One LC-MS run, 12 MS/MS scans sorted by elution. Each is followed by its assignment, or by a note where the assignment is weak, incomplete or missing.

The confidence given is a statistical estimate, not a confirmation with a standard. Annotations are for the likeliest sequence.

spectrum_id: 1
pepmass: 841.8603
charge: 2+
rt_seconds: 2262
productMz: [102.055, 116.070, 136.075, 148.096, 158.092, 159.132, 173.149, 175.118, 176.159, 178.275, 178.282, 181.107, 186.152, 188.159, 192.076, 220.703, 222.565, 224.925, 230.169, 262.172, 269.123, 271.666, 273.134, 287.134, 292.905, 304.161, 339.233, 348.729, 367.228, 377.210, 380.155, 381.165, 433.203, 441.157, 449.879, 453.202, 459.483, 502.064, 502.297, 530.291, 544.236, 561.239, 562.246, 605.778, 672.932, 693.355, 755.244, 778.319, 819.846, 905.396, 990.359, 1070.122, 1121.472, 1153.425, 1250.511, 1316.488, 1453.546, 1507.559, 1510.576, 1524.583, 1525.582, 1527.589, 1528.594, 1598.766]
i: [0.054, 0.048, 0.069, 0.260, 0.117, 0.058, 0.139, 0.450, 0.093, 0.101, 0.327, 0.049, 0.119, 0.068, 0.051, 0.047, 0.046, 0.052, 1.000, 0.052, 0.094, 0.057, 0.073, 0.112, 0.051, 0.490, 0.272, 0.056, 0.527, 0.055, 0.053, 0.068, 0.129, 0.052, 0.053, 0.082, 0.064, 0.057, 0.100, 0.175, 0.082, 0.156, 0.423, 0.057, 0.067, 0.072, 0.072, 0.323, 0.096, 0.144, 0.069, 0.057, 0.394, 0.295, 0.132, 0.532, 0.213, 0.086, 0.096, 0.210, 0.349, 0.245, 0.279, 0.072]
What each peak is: 102.055 -> imm. E, 136.075 -> imm. Y, 158.092 -> y1-NH3+, 175.118 -> y1+, 230.169 -> tag ion, 287.134 -> y2-NH3+, 304.161 -> y2+, 339.233 -> a1+, 367.228 -> b1+, 433.203 -> y3+, 453.202 -> b5++, 502.297 -> a2+, 530.291 -> b2+, 544.236 -> y4-H2O+, 561.239 -> b7++, 562.246 -> y4+, 693.355 -> b3+, 778.319 -> y6+, 905.396 -> b5+, 990.359 -> y8+, 1121.472 -> b7+, 1153.425 -> y9+, 1250.511 -> b8+, 1316.488 -> y10+
Best candidate: [TMT6plex]-HYYD[Dehydrated]DTDEEER (prob. 45%) / [TMT6plex]-HYYDD[Dehydrated]TDEEER (prob. 45%)
The peaks do not settle the modification site.
Measured neutral mass: 1681.706 Da

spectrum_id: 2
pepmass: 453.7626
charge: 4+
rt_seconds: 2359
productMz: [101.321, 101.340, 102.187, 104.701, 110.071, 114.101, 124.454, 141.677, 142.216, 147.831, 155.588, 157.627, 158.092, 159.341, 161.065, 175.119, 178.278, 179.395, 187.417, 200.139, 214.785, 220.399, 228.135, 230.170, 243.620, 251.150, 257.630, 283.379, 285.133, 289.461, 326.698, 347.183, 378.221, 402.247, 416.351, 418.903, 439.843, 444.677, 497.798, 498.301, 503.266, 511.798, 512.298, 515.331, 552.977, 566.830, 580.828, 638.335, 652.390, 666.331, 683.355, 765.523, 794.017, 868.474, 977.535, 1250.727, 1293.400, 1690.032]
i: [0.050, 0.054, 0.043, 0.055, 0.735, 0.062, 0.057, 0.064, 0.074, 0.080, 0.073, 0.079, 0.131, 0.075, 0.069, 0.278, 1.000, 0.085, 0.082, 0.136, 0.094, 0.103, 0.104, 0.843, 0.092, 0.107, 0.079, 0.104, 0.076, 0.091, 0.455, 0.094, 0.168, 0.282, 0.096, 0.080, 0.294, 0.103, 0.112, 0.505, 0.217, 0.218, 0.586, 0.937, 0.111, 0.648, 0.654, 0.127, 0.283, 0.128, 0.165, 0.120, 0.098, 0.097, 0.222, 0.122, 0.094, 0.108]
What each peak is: 110.071 -> imm. H, 158.092 -> y1-NH3+, 175.119 -> y1+, 200.139 -> LN-CO internal, 228.135 -> LN internal, 230.170 -> tag ion, 251.150 -> HL internal, 326.698 -> y5++, 402.247 -> y3+, 498.301 -> y4-NH3+, 503.266 -> b3+, 512.298 -> b5++, 515.331 -> y4+, 580.828 -> b6++, 638.335 -> a4+, 652.390 -> y5+, 666.331 -> b4+
Best candidate: [TMT6plex]-SEGYK[TMT6plex]HHLNLR (prob. 99%)
Mods: a TMT 6/10/11-plex tag on the N-terminus and a TMT 6/10/11-plex tag on K5; Mass error: +0.3 ppm; Share of listed intensity explained: 54%; Measured neutral mass: 1811.021 Da

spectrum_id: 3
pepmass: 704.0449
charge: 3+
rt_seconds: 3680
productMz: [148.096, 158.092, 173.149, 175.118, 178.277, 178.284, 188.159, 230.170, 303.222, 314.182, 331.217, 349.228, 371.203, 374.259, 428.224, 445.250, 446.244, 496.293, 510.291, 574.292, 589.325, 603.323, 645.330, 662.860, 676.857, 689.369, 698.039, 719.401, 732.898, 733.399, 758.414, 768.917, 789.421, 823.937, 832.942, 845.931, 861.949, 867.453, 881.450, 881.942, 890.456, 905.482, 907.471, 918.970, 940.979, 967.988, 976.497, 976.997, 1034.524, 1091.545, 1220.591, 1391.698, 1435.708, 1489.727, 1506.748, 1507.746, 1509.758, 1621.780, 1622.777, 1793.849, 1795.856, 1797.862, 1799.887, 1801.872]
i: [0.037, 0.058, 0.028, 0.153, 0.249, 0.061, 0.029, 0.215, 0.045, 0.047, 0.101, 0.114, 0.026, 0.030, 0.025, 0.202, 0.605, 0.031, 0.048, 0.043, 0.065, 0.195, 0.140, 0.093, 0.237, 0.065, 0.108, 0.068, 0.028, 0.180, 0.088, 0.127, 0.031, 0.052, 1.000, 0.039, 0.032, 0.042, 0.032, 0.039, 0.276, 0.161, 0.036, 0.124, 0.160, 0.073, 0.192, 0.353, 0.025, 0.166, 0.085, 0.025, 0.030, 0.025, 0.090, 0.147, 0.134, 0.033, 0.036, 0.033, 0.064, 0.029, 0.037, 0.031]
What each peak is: 158.092 -> y1-NH3+, 175.118 -> y1+, 230.170 -> tag ion, 303.222 -> a1+, 314.182 -> y3-NH3+, 331.217 -> b1+, 371.203 -> y4-NH3+, 428.224 -> y5-NH3+, 445.250 -> y5+, 446.244 -> b2+, 510.291 -> b5++, 574.292 -> y6+, 603.323 -> b7++, 645.330 -> y7+, 676.857 -> b8++, 689.369 -> N[Deamidated]SK[TMT6plex]E internal, 698.039 -> prec-H2O+++, 733.399 -> b9++, 758.414 -> y8+, 768.917 -> b10++, 789.421 -> y13++, 823.937 -> y14-H2O++, 832.942 -> y14++, 861.949 -> b12++, 881.450 -> b13-H2O++, 881.942 -> b13-NH3++, 890.456 -> b13++, 905.482 -> y9+, 918.970 -> b14++, 1034.524 -> y10+, 1091.545 -> y11+, 1220.591 -> y12+
Best candidate: [TMT6plex]-TN[Deamidated]SK[TMT6plex]EGEFIAEGGGVR (prob. 99%)
Mods: a TMT 6/10/11-plex tag on the N-terminus, deamidation on N2 and a TMT 6/10/11-plex tag on K4; Mass error: +1.0 ppm; Share of listed intensity explained: 66%; Measured neutral mass: 2109.113 Da

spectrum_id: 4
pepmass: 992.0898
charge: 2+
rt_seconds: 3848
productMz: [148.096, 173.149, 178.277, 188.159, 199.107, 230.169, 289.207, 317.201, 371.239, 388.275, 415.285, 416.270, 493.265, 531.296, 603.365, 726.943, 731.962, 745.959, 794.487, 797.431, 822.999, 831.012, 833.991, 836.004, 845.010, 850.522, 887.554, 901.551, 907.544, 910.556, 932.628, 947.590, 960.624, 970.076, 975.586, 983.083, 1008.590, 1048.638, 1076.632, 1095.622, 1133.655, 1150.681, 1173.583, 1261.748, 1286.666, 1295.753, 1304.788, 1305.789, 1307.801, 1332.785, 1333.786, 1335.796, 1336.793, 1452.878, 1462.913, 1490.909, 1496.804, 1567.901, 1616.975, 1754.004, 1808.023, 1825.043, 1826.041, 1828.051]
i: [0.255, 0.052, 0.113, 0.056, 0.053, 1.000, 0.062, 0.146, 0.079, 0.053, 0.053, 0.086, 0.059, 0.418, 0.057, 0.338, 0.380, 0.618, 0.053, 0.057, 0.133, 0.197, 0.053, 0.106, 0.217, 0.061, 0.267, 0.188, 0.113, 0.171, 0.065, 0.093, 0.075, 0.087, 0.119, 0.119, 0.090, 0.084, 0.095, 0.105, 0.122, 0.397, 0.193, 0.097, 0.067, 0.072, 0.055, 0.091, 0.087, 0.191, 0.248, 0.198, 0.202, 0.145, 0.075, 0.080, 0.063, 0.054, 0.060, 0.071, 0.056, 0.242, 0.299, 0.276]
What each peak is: 230.169 -> tag ion, 289.207 -> a1+, 317.201 -> b1+, 388.275 -> a2+, 416.270 -> b2+, 493.265 -> y4+, 531.296 -> b3+, 603.365 -> K[TMT6plex]STG internal, 726.943 -> y9++, 745.959 -> b8++, 794.487 -> b9++, 833.991 -> y11++, 836.004 -> b10-H2O++, 845.010 -> b10++, 850.522 -> y5+, 901.551 -> b11++, 907.544 -> y6+, 947.590 -> a5+, 975.586 -> b5+, 983.083 -> prec-H2O++, 1008.590 -> y7+, 1048.638 -> a6+, 1076.632 -> b6+, 1095.622 -> y8+, 1133.655 -> b7+, 1452.878 -> y9+, 1462.913 -> a8+, 1490.909 -> b8+, 1567.901 -> y10+
Best candidate: [TMT6plex]-SVDK[TMT6plex]STGK[TMT6plex]PTLY (prob. 99%)
Mods: a TMT 6/10/11-plex tag on the N-terminus, a TMT 6/10/11-plex tag on K4 and a TMT 6/10/11-plex tag on K8; Mass error: -0.3 ppm; Share of listed intensity explained: 49%; Measured neutral mass: 1982.165 Da

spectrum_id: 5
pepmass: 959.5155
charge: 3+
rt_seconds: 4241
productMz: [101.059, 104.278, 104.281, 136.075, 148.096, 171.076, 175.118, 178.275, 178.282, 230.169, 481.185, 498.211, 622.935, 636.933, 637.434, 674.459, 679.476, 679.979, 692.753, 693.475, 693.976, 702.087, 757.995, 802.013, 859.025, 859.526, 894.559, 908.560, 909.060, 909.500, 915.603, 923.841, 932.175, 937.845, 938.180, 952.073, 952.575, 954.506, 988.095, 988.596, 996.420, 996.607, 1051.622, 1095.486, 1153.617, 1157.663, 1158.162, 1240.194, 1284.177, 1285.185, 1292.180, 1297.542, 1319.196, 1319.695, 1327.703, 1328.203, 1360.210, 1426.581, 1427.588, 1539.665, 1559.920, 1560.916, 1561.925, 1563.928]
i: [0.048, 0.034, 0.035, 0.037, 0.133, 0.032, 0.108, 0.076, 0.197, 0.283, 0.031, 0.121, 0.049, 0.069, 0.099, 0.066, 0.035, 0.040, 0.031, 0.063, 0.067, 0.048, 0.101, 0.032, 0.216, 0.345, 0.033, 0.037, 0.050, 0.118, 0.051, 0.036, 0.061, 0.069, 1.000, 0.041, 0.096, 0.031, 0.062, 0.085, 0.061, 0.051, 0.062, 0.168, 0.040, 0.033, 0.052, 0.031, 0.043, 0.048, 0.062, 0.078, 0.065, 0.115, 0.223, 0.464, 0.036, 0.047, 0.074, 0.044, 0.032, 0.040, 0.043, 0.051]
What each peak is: 136.075 -> imm. Y, 175.118 -> y1+, 230.169 -> tag ion, 481.185 -> y3-NH3+, 498.211 -> y3+, 636.933 -> b5++, 637.434 -> b5++ iso1, 674.459 -> b2+, 693.475 -> b6++, 693.976 -> b6++ iso1, 757.995 -> b7++, 859.025 -> b9++, 859.526 -> b9++ iso1, 908.560 -> b10++, 909.060 -> b10++ iso1, 915.603 -> b4+, 937.845 -> prec-CH4SO+++, 938.180 -> prec-CH4SO+++ iso1, 952.073 -> b11++, 952.575 -> b11++ iso1, 996.420 -> y8-CH4SO+, 1051.622 -> b13++, 1095.486 -> y9-CH4SO+, 1297.542 -> y11-CH4SO+, 1426.581 -> y12-CH4SO+, 1427.588 -> y12-CH4SO+ iso1, 1539.665 -> y13-CH4SO+
Best candidate: [TMT6plex]-SK[TMT6plex]IQK[TMT6plex]LESDVSAQM[Oxidation]EYC[Carbamidomethyl]R at M+1 (prob. 99%)
Mods: a TMT 6/10/11-plex tag on the N-terminus, a TMT 6/10/11-plex tag on K2, a TMT 6/10/11-plex tag on K5, oxidation on M14 and carbamidomethylation on C17; Share of listed intensity explained: 57%; Measured neutral mass: 2875.525 Da (M+1 peak)

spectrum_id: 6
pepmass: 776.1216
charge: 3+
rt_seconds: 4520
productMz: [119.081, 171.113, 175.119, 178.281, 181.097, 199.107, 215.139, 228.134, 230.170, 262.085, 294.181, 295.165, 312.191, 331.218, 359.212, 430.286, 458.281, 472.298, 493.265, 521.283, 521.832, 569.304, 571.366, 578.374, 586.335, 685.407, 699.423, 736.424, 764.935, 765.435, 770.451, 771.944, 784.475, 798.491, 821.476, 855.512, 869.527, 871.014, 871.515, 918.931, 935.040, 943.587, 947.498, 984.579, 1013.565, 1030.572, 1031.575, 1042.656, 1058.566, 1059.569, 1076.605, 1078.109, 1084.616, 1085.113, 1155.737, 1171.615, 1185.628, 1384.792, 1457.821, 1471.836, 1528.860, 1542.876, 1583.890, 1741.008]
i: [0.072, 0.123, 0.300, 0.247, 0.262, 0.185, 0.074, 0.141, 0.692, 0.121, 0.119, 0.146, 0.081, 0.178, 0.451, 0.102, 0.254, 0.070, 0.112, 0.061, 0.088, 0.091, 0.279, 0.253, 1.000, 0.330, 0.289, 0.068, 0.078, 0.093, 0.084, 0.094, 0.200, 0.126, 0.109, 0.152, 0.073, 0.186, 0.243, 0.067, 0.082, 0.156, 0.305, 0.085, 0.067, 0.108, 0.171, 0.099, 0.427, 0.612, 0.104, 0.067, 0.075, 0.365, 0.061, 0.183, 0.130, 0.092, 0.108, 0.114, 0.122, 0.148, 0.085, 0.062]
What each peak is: 175.119 -> y1+, 228.134 -> VQ internal, 230.170 -> tag ion, 331.218 -> a1+, 359.212 -> b1+, 430.286 -> a2+, 458.281 -> b2+, 472.298 -> y7++, 521.832 -> y8++, 578.374 -> y9++, 586.335 -> b3+, 699.423 -> b4+, 736.424 -> y13++, 764.935 -> y14++, 765.435 -> y14++ iso1, 770.451 -> prec-NH3+++, 798.491 -> b5+, 855.512 -> b6+, 871.014 -> b13++, 871.515 -> b13++ iso1, 935.040 -> y17++, 943.587 -> y7+, 984.579 -> y18++, 1042.656 -> y8+, 1155.737 -> y9+, 1171.615 -> b10+, 1471.836 -> y13+, 1528.860 -> y14+, 1741.008 -> b13+
Best candidate: [TMT6plex]-EVQLVGSGGDLVK[TMT6plex]PGGSLR (prob. 75%)
Measured neutral mass: 2325.343 Da

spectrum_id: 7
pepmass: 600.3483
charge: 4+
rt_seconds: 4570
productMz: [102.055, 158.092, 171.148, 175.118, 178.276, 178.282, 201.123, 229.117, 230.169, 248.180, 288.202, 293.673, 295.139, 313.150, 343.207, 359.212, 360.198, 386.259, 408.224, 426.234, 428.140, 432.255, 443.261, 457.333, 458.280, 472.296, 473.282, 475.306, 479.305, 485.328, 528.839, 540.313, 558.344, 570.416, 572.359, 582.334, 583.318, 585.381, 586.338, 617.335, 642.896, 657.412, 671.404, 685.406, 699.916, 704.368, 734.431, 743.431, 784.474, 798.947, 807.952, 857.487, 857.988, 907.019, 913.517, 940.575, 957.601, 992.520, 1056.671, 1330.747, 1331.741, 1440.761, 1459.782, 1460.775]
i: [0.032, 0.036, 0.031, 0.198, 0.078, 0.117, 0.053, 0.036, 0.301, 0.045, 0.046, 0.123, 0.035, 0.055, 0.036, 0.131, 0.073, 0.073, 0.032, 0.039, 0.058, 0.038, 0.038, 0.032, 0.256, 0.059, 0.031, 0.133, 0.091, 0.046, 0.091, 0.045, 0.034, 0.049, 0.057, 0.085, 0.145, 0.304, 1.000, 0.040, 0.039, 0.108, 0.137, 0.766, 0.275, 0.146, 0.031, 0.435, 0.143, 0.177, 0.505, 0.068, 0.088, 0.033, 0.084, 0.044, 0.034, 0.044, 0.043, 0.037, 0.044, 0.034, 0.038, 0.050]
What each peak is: 102.055 -> imm. E, 158.092 -> y1-NH3+, 175.118 -> y1+, 201.123 -> SL internal, 229.117 -> VE internal, 230.169 -> tag ion, 288.202 -> y2+, 313.150 -> PAGS internal, 359.212 -> b1+, 426.234 -> PAGSL internal, 432.255 -> y4+, 457.333 -> VK[TMT6plex] internal, 458.280 -> b2+, 479.305 -> y7++, 528.839 -> y8++, 558.344 -> a3+, 570.416 -> LVK[TMT6plex] internal, 582.334 -> y6-H2O+, 583.318 -> y6-NH3+, 585.381 -> y9++, 586.338 -> b3+, 642.896 -> y10++, 657.412 -> a4+, 671.404 -> y11++, 685.406 -> b4+, 699.916 -> y12++, 734.431 -> y13-H2O++, 743.431 -> y13++, 784.474 -> b5+, 798.947 -> y14-H2O++, 807.952 -> y14++, 857.487 -> y15++, 857.988 -> y15++ iso1, 907.019 -> y16++, 913.517 -> b6+, 940.575 -> y7-NH3+, 957.601 -> y7+, 1056.671 -> y8+
Best candidate: [TMT6plex]-EVQVVESGGDLVK[TMT6plex]PAGSLR (prob. 75%)
Measured neutral mass: 2397.364 Da

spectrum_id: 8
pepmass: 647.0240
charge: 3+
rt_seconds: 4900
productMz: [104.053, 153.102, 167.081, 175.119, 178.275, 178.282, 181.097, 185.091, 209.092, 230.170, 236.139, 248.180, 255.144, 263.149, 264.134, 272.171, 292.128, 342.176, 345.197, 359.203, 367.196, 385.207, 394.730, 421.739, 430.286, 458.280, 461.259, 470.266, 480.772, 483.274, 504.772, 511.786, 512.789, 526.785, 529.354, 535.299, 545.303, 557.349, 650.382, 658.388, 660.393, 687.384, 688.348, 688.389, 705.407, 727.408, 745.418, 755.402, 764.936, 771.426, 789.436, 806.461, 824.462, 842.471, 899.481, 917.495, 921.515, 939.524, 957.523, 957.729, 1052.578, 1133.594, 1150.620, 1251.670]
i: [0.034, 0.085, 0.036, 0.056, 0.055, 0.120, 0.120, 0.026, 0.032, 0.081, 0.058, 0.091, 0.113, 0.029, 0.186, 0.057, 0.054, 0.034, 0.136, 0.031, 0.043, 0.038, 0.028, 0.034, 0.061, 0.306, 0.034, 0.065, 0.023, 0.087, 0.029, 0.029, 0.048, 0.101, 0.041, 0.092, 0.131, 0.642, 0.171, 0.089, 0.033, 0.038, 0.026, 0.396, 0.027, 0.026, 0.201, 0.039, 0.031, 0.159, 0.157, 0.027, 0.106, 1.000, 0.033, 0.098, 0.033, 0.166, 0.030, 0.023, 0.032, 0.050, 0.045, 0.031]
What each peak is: 104.053 -> imm. M, 153.102 -> T[Dehydrated]P-CO internal, 167.081 -> PS-H2O internal, 175.119 -> y1+, 181.097 -> T[Dehydrated]P internal, 185.091 -> PS internal, 230.170 -> tag ion, 255.144 -> y2-NH3+, 272.171 -> y2+, 342.176 -> y3-NH3+, 345.197 -> b1+, 359.203 -> y3+, 385.207 -> PSLS internal, 421.739 -> y8++, 430.286 -> a2+, 458.280 -> b2+, 461.259 -> y9-H2O++, 470.266 -> y9++, 511.786 -> y10++, 529.354 -> a3+, 545.303 -> y5+, 557.349 -> b3+, 658.388 -> y6+, 660.393 -> a4+, 688.389 -> b4+, 727.408 -> y7-H2O+, 745.418 -> y7+, 771.426 -> b5-H2O+, 789.436 -> b5+, 824.462 -> y8-H2O+, 842.471 -> y8+, 899.481 -> b6-H2O+, 917.495 -> b6+, 921.515 -> y9-H2O+, 939.524 -> y9+, 1133.594 -> y11-NH3+, 1150.620 -> y11+, 1251.670 -> y12+
Best candidate: [TMT6plex]-DIVMTQT[Dehydrated]PPSLSVSPR (prob. 90%)
Mods: a TMT 6/10/11-plex tag on the N-terminus and dehydration on T7; Mass error: +2.8 ppm; Share of listed intensity explained: 76%; Measured neutral mass: 1938.050 Da

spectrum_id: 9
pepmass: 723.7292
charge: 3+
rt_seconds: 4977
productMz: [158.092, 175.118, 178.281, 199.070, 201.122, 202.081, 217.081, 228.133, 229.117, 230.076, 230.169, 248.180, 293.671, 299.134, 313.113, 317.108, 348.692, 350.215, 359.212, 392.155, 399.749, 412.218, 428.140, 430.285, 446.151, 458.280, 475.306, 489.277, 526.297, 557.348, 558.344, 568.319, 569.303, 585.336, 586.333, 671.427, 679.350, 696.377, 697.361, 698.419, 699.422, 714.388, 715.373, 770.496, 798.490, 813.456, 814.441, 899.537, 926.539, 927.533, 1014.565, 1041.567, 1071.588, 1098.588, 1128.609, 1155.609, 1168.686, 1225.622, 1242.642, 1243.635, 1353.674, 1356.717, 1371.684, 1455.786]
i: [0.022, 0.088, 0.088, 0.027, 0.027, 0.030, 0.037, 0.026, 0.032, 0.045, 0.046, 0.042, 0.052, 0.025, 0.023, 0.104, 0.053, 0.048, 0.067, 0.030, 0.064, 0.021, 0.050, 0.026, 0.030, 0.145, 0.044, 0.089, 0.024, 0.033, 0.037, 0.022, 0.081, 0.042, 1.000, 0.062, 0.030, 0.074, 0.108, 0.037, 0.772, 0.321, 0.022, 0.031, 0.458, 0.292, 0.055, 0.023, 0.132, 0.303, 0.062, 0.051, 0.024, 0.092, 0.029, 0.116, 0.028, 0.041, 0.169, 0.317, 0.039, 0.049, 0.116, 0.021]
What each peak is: 158.092 -> y1-NH3+, 175.118 -> y1+, 202.081 -> SGG internal, 230.169 -> tag ion, 293.671 -> y6++, 299.134 -> PGGS internal, 412.218 -> PGGSL internal, 489.277 -> y5+, 568.319 -> b3-NH3+, 569.303 -> y6-NH3+, 586.333 -> y6+, 813.456 -> b5+, 814.441 -> y7+, 1356.717 -> y13+
Best candidate: [TMT6plex]-VQQVESGGELVK[Succinyl]PGGSLR (prob. 35%)
Measured neutral mass: 2168.166 Da

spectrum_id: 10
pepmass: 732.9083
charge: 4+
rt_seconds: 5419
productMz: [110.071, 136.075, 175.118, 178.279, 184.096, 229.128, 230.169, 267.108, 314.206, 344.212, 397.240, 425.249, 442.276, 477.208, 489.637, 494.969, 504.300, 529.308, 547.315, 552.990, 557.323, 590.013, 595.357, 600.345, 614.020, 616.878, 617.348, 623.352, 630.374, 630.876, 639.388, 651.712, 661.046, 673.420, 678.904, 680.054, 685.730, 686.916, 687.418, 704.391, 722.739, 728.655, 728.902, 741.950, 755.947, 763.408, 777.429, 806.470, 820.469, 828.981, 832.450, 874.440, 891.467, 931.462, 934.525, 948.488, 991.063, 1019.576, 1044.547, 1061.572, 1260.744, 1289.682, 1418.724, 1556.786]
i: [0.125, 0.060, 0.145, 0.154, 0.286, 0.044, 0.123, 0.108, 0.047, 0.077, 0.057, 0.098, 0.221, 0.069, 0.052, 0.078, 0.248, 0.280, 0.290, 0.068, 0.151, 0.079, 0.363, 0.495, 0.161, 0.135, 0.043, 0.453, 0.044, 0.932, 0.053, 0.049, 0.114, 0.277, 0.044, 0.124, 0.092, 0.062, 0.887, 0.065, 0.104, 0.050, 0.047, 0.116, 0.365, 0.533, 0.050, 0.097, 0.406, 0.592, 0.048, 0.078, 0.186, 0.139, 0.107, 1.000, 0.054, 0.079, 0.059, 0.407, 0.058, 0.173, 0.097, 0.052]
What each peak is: 110.071 -> imm. H, 136.075 -> imm. Y, 175.118 -> y1+, 229.128 -> y2-NH3+, 230.169 -> tag ion, 267.108 -> HE internal, 344.212 -> b1+, 425.249 -> y4-NH3+, 442.276 -> y4+, 504.300 -> b9+++, 529.308 -> y5+, 547.315 -> b10+++, 557.323 -> b3+, 595.357 -> b6++, 600.345 -> y6+, 623.352 -> b11+++, 630.876 -> b7++, 661.046 -> b12+++, 678.904 -> b8-NH3++, 680.054 -> b13+++, 687.418 -> b8++, 704.391 -> b4+, 722.739 -> b14+++, 728.655 -> prec-NH3++++, 728.902 -> prec-NH3++++ iso1, 755.947 -> b9++, 763.408 -> y7+, 820.469 -> b10++, 832.450 -> b5+, 874.440 -> y8-NH3+, 891.467 -> y8+, 931.462 -> y9-NH3+, 934.525 -> b11++, 948.488 -> y9+, 991.063 -> b12++, 1019.576 -> b13++, 1044.547 -> y10-NH3+, 1061.572 -> y10+, 1260.744 -> b7+, 1289.682 -> y11+, 1418.724 -> y12+
Best candidate: [TMT6plex]-NVNFQK[TMT6plex]AIHEK[Succinyl]LGQYASPVAR (prob. 90%)
Mods: a TMT 6/10/11-plex tag on the N-terminus, a TMT 6/10/11-plex tag on K6 and succinylation on K11; Mass error: +0.6 ppm; Share of listed intensity explained: 78%; Measured neutral mass: 2927.604 Da

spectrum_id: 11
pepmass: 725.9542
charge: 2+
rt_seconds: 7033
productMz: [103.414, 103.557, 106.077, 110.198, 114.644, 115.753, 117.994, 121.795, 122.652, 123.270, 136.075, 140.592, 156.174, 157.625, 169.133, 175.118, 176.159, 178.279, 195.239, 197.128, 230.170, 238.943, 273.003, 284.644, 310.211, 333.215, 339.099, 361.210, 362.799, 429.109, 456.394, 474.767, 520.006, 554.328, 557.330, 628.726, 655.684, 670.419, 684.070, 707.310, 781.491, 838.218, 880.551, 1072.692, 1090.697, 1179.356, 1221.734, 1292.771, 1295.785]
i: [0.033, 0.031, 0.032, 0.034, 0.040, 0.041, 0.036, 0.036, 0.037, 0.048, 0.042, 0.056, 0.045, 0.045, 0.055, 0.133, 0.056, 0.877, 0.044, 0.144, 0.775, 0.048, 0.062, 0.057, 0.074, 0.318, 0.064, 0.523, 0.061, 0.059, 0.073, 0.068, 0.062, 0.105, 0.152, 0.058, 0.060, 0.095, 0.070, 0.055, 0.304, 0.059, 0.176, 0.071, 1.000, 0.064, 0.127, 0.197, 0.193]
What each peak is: 169.133 -> PV-CO internal, 175.118 -> y1+, 197.128 -> PV internal, 230.170 -> tag ion, 310.211 -> PVL internal, 333.215 -> a1+, 361.210 -> b1+, 554.328 -> y5-NH3+, 557.330 -> b3+, 670.419 -> b4+, 781.491 -> y7+, 880.551 -> b6+, 1072.692 -> y10-H2O+, 1090.697 -> y10+
Best candidate: [TMT6plex]-MPVLPLPVLSR (prob. 99%)
Mods: a TMT 6/10/11-plex tag on the N-terminus; Mass error: -0.4 ppm; Share of listed intensity explained: 57%; Measured neutral mass: 1449.894 Da

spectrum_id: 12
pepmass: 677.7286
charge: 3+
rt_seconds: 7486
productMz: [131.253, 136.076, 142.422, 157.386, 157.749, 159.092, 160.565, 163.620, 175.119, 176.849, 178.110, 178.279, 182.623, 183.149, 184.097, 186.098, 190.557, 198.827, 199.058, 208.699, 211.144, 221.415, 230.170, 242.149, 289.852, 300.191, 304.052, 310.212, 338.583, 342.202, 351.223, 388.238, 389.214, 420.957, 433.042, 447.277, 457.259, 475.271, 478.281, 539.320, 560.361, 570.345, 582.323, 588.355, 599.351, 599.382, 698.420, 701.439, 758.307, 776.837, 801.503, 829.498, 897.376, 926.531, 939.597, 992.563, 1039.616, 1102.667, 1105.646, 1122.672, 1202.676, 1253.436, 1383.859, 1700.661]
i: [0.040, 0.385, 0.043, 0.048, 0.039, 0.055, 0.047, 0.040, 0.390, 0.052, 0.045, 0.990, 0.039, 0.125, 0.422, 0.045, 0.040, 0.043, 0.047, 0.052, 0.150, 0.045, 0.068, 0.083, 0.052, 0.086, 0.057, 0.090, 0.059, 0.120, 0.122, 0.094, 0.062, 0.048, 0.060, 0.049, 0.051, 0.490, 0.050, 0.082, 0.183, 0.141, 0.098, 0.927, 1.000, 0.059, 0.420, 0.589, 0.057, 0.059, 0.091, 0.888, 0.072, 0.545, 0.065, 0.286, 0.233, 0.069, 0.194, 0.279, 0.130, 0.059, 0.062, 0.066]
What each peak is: 136.076 -> imm. Y, 175.119 -> y1+, 183.149 -> PL-CO internal, 211.144 -> PL internal, 230.170 -> tag ion, 242.149 -> LQ internal, 310.212 -> VPL internal, 342.202 -> LK[Succinyl] internal, 388.238 -> b2+, 389.214 -> y3+, 447.277 -> a3+, 457.259 -> b3-H2O+, 475.271 -> b3+, 560.361 -> a4+, 570.345 -> b4-H2O+, 582.323 -> y5-NH3+, 588.355 -> b4+, 599.351 -> y5+, 698.420 -> y6+, 701.439 -> b5+, 801.503 -> a6+, 829.498 -> b6+, 926.531 -> y7+, 992.563 -> b7+, 1039.616 -> y8+, 1105.646 -> b8+, 1202.676 -> y9+
Best candidate: [TMT6plex]-SASILQYLK[Succinyl]VPLVDR (prob. 90%)
Mods: a TMT 6/10/11-plex tag on the N-terminus and succinylation on K9; Mass error: +1.2 ppm; Share of listed intensity explained: 69%; Measured neutral mass: 2030.164 Da

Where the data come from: Species in the dataset: Canis lupus familiaris and Angiostrongylus vasorum. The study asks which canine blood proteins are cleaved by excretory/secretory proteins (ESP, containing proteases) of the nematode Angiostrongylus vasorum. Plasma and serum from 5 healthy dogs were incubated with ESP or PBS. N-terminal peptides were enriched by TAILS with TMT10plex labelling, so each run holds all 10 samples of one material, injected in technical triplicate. The sample: material: plasma (citrate); health: healthy; tmt channels: Angiostrongylus vasorum ESP-treated and PBS control, 5 dogs each; extract: post-polymer N-terminal peptides (TAILS). The protease here was trypsin. Fragmentation by HCD; spectra measured on Orbitrap Fusion Lumos.